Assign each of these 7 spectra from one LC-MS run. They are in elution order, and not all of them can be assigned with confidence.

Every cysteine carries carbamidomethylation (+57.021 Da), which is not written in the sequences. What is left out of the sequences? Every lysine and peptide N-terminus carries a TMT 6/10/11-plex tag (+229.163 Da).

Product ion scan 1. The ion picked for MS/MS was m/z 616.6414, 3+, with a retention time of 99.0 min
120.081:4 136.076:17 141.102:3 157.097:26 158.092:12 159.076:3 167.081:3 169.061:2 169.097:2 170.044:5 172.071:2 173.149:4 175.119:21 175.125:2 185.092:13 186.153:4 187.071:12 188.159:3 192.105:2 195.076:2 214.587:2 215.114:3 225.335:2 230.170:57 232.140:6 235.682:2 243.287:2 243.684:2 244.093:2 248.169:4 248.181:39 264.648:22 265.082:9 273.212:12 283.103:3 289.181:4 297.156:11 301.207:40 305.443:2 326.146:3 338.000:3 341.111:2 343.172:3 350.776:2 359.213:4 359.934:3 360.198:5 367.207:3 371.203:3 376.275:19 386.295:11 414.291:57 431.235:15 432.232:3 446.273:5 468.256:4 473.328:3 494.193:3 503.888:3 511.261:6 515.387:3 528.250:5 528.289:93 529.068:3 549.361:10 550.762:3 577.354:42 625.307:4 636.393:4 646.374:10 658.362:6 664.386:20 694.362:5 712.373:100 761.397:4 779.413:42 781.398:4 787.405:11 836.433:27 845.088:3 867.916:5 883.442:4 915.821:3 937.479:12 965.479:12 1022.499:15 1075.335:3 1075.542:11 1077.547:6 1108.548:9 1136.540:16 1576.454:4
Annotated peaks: 175.12 y1+ +R, 232.14 y2+ +G, 360.20 y3+ +Q, 431.24 y4+ +A, 528.29 y5+ +P, 264.65 y5++, 712.37 y7+ +PS, 883.44 y9+ +GN, 301.21 b1+ +A, 414.29 b2+ +L, 577.35 b3+ +Y, 664.39 b4+ +S, 779.41 b5+ +D, 836.43 b6+ +G, 965.48 b7+ +E, 1022.50 b8+ +G, 1136.54 b9+ +N, 158.09 y1-NH3+, 215.11 y2-NH3+, 343.17 y3-NH3+, 511.26 y5-NH3+, 694.36 y7-H2O+, 646.37 b4-H2O+, 761.40 b5-H2O+, 273.21 a1+, 386.30 a2+, 549.36 a3+, 636.39 a4+, 937.48 a7+, 1108.55 a9+, 141.10 internal PA-CO, 157.10 internal PS-CO, 159.08 internal GE-CO, 167.08 internal PS-H2O, 169.06 internal GE-H2O, 169.10 internal PA, 172.07 internal GN, 185.09 internal PS, 187.07 internal GE, 244.09 internal GEG, 297.16 internal PAQ, 136.08 immonium Y, 230.17 cleaved tag
Best match: ALYSDGEGNPSPAQGR
Match probability: 99%
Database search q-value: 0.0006

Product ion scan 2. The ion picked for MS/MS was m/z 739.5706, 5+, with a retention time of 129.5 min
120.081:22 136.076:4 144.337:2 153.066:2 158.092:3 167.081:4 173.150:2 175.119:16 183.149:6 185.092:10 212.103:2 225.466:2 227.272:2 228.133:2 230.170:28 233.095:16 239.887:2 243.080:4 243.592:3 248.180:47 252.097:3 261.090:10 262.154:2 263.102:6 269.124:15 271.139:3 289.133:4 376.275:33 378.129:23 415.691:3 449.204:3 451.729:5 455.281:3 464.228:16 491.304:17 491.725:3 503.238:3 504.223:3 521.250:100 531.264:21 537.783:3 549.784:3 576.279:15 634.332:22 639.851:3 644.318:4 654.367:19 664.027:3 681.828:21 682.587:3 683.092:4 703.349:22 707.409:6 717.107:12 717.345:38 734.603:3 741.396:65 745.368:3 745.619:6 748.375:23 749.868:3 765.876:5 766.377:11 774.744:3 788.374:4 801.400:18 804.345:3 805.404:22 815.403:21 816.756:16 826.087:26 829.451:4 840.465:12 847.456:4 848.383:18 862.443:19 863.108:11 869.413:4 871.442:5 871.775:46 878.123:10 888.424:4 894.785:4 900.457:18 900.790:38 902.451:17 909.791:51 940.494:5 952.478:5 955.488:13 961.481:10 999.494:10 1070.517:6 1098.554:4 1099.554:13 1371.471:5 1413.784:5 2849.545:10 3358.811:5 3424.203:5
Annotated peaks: 175.12 y1+ +R, 464.23 y4+ +GTM, 521.25 y5+ +G, 634.33 y6+ +L, 748.38 y7+ +N, 805.40 y8+ +G, 902.45 y9+ +P, 451.73 y9++, 531.26 b3+ +DAD, 848.38 b6+ +STE, 576.28 b8++ +FR, 681.83 b10++ +PN, 717.35 b11++ +A, 765.88 b12++ +P, 815.40 b13++ +V, 158.09 y1-NH3+, 289.13 y2-NH3+, 503.24 y5-H2O+, 504.22 y5-NH3+, 788.37 y8-NH3+, 228.13 internal LGG, 269.12 internal NPG, 120.08 immonium F, 230.17 cleaved tag, 766.38 b12++ isotope
Best match: DADSTEFRPNAPVPLVIDM(ox)PEHNPGNLGGTMR isolated at M+1
Match probability: 75%
Next best: DADSTEFRPNAPVP(ox)LVIDMPEHNPGNLGGTMR isolated at M+1, 5%; DADSTEFRPNAPVPLVIDMP(ox)EHNPGNLGGTMR isolated at M+1, 5%

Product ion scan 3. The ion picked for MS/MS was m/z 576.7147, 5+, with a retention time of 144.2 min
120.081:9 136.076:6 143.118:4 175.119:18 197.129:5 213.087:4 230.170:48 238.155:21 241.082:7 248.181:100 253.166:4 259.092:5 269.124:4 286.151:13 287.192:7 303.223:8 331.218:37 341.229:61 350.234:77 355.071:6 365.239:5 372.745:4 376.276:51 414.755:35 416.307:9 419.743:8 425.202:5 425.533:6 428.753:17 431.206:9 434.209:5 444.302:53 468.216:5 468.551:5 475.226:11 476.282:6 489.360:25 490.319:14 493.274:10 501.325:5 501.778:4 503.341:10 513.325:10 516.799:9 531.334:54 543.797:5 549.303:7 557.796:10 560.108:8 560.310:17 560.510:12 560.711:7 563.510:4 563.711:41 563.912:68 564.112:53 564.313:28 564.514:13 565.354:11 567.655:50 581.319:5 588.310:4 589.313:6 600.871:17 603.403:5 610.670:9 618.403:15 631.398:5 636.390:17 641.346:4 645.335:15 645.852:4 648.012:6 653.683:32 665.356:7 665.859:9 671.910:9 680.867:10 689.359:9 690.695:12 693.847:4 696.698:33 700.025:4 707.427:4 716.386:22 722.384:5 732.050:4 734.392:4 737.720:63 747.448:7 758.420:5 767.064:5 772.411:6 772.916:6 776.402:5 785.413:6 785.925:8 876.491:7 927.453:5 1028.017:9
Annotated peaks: 376.28 y1+ +K, 489.36 y2+ +L, 618.40 y3+ +E, 747.45 y4+ +E, 876.49 y5+ +E, 516.80 y6++ +R, 581.32 y7++ +E, 680.87 y9++ +AQ, 716.39 y10++ +A, 567.66 y12+++ +IR, 610.67 y13+++ +E, 653.68 y14+++ +E, 696.70 y15+++ +E, 734.39 y16+++ +I, 331.22 b1+ +T, 444.30 b2+ +L, 531.33 b3+ +S, 785.93 y11-NH3++, 513.33 b3-H2O+, 303.22 a1+, 416.31 a2+, 503.34 a3+, 563.71 precursor-CH4SO^5, 341.23 internal IRA, 230.17 cleaved tag, 563.91 precursor-CH4SO^5 isotope, 564.11 precursor-CH4SO^5 2nd isotope, 564.31 precursor-CH4SO^5 3rd isotope
Best match: TLSM(ox)IEEEIRAAQEREEELK isolated at M+1
Match probability: 90%
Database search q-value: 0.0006

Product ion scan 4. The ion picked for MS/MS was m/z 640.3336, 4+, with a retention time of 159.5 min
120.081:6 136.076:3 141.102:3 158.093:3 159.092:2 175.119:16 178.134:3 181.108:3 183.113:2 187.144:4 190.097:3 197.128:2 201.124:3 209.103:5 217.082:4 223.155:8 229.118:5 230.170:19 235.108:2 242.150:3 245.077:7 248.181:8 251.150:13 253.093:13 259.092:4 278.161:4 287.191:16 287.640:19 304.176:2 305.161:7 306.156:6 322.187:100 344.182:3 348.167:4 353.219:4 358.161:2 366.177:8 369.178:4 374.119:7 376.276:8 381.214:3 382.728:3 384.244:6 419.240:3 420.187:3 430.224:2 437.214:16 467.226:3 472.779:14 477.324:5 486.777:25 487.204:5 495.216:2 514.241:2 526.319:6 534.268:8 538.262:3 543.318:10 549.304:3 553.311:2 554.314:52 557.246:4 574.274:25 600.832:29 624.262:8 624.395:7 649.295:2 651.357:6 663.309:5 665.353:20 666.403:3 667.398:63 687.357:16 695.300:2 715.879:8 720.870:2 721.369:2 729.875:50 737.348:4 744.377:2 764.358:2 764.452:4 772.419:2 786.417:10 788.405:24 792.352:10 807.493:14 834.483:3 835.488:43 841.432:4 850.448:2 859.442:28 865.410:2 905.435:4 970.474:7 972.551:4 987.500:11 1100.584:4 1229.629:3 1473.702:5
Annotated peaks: 175.12 y1+ +R, 322.19 y2+ +F, 437.21 y3+ +D, 574.27 y4+ +H, 287.64 y4++, 687.36 y5+ +L, 344.18 y5++, 788.41 y6+ +T, 859.44 y7+ +A, 430.22 y7++, 987.50 y8+ +Q, 1100.58 y9+ +L, 1229.63 y10+ +E, 1473.70 y12+ +DE, 737.35 y12++, 287.19 b1+ +G, 384.24 b2+ +P, 554.31 b4+ +P(ox)G, 667.40 b5+ +L, 764.45 b6+ +P, 835.49 b7+ +A, 972.55 b8+ +H, 486.78 b8++, 543.32 b9++ +L, 600.83 b10++ +D, 665.35 b11++ +E, 729.88 b12++ +E, 786.42 b13++ +L, 850.45 b14++ +Q, 158.09 y1-NH3+, 304.18 y2-H2O+, 305.16 y2-NH3+, 420.19 y3-NH3+, 557.25 y4-NH3+, 841.43 y7-H2O+, 970.47 y8-NH3+, 720.87 b12-H2O++, 526.32 a4+, 807.49 a7+, 181.11 internal AH-CO, 201.12 internal LD-CO, 209.10 internal AH, 217.08 internal DE-CO, 223.16 internal HL-CO, 229.12 internal LD, 242.15 internal LQ, 245.08 internal DE, 251.15 internal HL, 253.09 internal HD, 259.09 internal EE, 306.16 internal PAH, 358.16 internal LDE, 366.18 internal HLD, 374.12 internal DEE, 381.21 internal PP(ox)GL, 419.24 internal LPAH, 467.23 internal TLHD, 487.20 internal LDEE, 495.22 internal HLDE, 534.27 internal PAHLD, 549.30 internal PP(ox)GLPA, 663.31 internal PAHLDE, 120.08 immonium F, 230.17 cleaved tag, 721.37 b12-H2O++ isotope
Best match: GPP(ox)GLPAHLDEELQATLHDFR
Match probability: 75%

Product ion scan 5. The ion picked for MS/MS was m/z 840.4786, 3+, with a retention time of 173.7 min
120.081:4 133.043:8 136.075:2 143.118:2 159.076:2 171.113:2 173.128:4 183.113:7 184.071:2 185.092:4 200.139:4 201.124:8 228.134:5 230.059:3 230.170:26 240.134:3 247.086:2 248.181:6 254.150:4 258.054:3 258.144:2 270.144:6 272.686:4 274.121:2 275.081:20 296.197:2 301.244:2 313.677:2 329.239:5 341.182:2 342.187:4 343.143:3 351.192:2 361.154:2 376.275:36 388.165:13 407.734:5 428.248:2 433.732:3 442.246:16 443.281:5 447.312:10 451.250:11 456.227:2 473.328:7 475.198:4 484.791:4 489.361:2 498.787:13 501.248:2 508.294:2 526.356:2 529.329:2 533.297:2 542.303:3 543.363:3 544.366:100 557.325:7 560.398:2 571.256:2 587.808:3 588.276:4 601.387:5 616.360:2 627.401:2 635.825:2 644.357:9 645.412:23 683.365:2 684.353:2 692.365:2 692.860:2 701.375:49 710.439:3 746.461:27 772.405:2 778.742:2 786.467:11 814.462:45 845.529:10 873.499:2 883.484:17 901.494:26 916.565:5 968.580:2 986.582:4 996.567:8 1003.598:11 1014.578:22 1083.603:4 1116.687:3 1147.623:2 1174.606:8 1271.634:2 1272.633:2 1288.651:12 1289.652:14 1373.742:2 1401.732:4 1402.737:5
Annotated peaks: 376.28 y1+ +K, 447.31 y2+ +A, 544.37 y3+ +P, 272.69 y3++, 645.41 y4+ +T, 746.46 y5+ +T, 845.53 y6+ +V, 916.57 y7+ +A, 1003.60 y8+ +S, 1116.69 y9+ +I, 329.24 b1+ +V, 443.28 b2+ +N, 557.33 b3+ +N, 644.36 b4+ +S, 701.38 b5+ +G, 814.46 b6+ +I, 901.49 b7+ +S, 1014.58 b8+ +L, 1174.61 b9+ +C, 1288.65 b10+ +N, 1401.73 b11+ +L, 526.36 y3-H2O+, 627.40 y4-H2O+, 683.37 b5-H2O+, 684.35 b5-NH3+, 883.48 b7-H2O+, 996.57 b8-H2O+, 1271.63 b10-NH3+, 301.24 a1+, 529.33 a3+, 616.36 a4+, 786.47 a6+, 873.50 a7+, 986.58 a8+, 1373.74 a11+, 143.12 internal GI-CO, 159.08 internal SA, 171.11 internal GI, 173.13 internal IS-CO, 183.11 internal IS-H2O, 200.14 internal NL-CO, 201.12 internal IS, 228.13 internal NL, 240.13 internal SGI-H2O, 247.09 internal CN-CO, 258.14 internal SGI, 270.14 internal TPA, 274.12 internal LC, 275.08 internal CN, 343.14 internal SLC-H2O, 361.15 internal SLC, 388.17 internal LCN, 428.25 internal NLIS, 475.20 internal SLCN, 501.25 internal LCNL, 133.04 immonium C(cam), 230.17 cleaved tag, 1272.63 b10-NH3+ isotope, 1289.65 b10+ isotope, 1402.74 b11+ isotope
Best match: VNNSGISLCNLISAVTTPAK isolated at M+2
Match probability: 99%
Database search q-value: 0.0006

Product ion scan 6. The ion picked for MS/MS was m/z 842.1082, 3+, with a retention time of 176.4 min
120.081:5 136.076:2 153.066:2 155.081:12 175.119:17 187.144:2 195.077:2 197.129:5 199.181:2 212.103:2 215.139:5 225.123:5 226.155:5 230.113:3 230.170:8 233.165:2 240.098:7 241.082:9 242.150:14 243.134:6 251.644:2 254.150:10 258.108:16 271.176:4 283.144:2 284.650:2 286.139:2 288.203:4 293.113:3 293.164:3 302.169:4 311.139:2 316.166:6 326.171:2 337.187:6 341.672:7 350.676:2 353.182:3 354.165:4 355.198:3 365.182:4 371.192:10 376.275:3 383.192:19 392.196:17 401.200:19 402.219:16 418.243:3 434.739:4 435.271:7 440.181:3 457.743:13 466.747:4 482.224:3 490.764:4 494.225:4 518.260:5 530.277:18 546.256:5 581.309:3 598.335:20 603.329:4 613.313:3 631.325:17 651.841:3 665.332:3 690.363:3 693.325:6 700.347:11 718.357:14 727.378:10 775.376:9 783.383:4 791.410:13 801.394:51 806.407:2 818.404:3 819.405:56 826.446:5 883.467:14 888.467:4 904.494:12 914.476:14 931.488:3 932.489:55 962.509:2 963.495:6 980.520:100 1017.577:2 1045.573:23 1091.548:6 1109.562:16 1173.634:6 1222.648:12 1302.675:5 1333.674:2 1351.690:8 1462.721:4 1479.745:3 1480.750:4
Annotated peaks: 175.12 y1+ +R, 288.20 y2+ +I, 435.27 y3+ +F, 598.34 y4+ +Y, 727.38 y5+ +E, 826.45 y6+ +V, 883.47 y7+ +G, 980.52 y8+ +P, 490.76 y8++, 1109.56 y9+ +E, 1222.65 y10+ +L, 1351.69 y11+ +E, 1479.75 y12+ +Q, 402.22 b2+ +GD, 530.28 b3+ +Q, 631.33 b4+ +T, 718.36 b5+ +S, 819.41 b6+ +T, 932.49 b7+ +I, 1045.57 b8+ +I, 1173.63 b9+ +Q, 1302.68 b10+ +E, 271.18 y2-NH3+, 418.24 y3-NH3+, 581.31 y4-NH3+, 962.51 y8-H2O+, 963.50 y8-NH3+, 1091.55 y9-H2O+, 1333.67 y11-H2O+, 1462.72 y12-NH3+, 613.31 b4-H2O+, 700.35 b5-H2O+, 801.39 b6-H2O+, 914.48 b7-H2O+, 603.33 a4+, 690.36 a5+, 791.41 a6+, 904.49 a7+, 1017.58 a8+, 155.08 internal PG, 187.14 internal TI-CO, 197.13 internal TI-H2O, 212.10 internal QT-H2O, 215.14 internal TI, 225.12 internal EL-H2O, 230.11 internal QT, 240.10 internal QE-H2O, 242.15 internal IQ, 243.13 internal EL, 254.15 internal PGV, 258.11 internal QE, 283.14 internal YF-CO, 286.14 internal GVE, 293.11 internal EY, 302.17 internal STI, 311.14 internal YF, 353.18 internal IQE-H2O, 371.19 internal IQE, 383.19 internal EPGV, 440.18 internal EYF, 546.26 internal PGVEY, 693.33 internal PGVEYF, 120.08 immonium F, 136.08 immonium Y, 230.17 cleaved tag, 1480.75 y12+ isotope
Best match: GDQTSTIIQELEPGVEYFIR
Match probability: 99%
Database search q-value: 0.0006

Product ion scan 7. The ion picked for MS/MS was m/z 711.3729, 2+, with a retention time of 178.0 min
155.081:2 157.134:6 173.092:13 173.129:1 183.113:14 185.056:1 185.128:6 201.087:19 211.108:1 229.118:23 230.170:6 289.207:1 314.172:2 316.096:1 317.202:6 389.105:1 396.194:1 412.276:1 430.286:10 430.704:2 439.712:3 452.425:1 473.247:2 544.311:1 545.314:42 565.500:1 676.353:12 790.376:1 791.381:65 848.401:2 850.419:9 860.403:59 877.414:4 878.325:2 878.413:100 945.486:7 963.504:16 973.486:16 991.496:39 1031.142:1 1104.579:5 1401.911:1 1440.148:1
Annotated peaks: 317.20 b1+ +S, 430.29 b2+ +L, 545.31 b3+ +D, 676.35 b4+ +M, 791.38 b5+ +D, 878.41 b6+ +S, 991.50 b7+ +I, 1104.58 b8+ +I, 229.12 y2-H2O+, 412.28 b2-H2O+, 860.40 b6-H2O+, 973.49 b7-H2O+, 289.21 a1+, 850.42 a6+, 963.50 a7+, 157.13 internal IA-CO, 173.09 internal AE-CO, 185.13 internal IA, 201.09 internal AE, 314.17 internal IAE, 230.17 cleaved tag
Best match: SLDMDSIIAEV
Match probability: 99%
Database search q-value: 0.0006

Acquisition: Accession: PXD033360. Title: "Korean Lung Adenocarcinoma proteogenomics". Source organism: Homo sapiens. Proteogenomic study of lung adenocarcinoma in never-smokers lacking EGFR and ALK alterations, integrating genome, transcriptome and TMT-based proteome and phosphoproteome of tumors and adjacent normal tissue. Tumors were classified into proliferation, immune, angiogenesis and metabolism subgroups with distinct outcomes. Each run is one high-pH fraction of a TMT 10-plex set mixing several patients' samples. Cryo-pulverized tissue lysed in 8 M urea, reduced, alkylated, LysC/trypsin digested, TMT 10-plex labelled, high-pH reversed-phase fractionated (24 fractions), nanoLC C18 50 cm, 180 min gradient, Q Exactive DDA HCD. The sample: material: lung tissue; clinical group: never-smoker lung adenocarcinoma without EGFR or ALK alteration; extract: tryptic peptides, high-pH reversed-phase fraction, global proteome; fraction: 3. Protein digestion was performed with trypsin. Precursors were fragmented using HCD; instrument: Q Exactive.